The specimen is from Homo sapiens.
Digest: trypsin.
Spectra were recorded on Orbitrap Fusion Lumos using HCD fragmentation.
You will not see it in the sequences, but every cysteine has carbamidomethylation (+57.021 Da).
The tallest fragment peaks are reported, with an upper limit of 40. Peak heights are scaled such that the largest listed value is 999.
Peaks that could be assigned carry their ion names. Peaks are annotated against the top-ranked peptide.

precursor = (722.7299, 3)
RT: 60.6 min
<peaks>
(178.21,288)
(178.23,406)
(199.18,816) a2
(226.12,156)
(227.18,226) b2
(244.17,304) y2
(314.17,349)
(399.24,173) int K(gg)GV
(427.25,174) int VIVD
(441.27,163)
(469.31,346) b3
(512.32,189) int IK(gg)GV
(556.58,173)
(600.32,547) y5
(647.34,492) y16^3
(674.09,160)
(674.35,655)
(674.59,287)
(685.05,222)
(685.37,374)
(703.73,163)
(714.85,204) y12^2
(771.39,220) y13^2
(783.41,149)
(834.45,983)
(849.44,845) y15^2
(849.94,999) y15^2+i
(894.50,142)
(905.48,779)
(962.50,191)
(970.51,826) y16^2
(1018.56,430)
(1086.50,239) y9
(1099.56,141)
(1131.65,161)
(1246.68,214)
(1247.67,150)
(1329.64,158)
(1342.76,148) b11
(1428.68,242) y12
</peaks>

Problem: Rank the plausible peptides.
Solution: {"LIK(gg)GVIVDKDFSHPQMPK": "almost certain, 99%"}